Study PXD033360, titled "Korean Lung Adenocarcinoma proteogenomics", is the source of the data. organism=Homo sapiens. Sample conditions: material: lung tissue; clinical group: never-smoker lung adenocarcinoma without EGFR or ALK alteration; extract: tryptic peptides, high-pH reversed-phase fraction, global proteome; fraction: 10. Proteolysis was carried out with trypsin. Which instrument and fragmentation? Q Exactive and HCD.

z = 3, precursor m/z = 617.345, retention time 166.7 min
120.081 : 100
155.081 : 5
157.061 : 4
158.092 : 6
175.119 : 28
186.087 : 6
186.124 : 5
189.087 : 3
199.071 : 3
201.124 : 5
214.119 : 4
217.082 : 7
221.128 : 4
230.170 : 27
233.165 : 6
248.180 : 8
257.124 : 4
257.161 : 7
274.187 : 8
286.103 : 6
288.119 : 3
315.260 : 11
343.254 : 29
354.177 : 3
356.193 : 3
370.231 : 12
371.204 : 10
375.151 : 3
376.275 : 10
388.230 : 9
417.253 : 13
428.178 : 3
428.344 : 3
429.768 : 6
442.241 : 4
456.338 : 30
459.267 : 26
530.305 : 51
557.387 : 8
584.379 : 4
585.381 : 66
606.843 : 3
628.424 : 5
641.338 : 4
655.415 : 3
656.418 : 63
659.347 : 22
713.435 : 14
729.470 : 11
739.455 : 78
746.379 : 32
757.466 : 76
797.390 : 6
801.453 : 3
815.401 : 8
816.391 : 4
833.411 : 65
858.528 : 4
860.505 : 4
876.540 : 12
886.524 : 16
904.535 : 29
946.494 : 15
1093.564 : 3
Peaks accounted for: y1 +R = 175.119, y2 +V = 274.187, y3 +N = 388.230, y4 +A = 459.267, y5 +A = 530.305, y6 +E = 659.347, y7 +S = 746.379, y8 +S = 833.411, y9 +L = 946.494, y10 +F = 1093.564, b1 +[+229.1629]-L = 343.254, b2 +L = 456.338, b3 +E = 585.381, b4 +A = 656.418, b5 +T = 757.466, b6 +F = 904.535, y1-NH3 = 158.092, y2-NH3 = 257.161, y3-NH3 = 371.204, y4-NH3 = 442.241, y6-H2O = 641.338, y8-H2O = 815.401, y8-NH3 = 816.391, b5-H2O = 739.455, b6-H2O = 886.524, a1 = 315.260, a2 = 428.344, a3 = 557.387, a4 = 628.424, a5 = 729.470, a6 = 876.540, internal AN = 186.087, internal NV-CO = 186.124, internal SE-CO = 189.087, internal SE-H2O = 199.071, internal LS = 201.124, internal NV = 214.119, internal SE = 217.082, internal AAN = 257.124, internal SEA = 288.119, internal AANV = 356.193, internal SSEA = 375.151, imm. F = 120.081, intact tag = 230.170
Call: [+229.1629]-LLEATFLSSEAANVR, near certain
Explained intensity: 88%
Bond coverage: 14 of 14
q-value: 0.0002
Organism: Homo sapiens
Measured neutral mass: 1849.013 Da
Order not shown by the fragments: none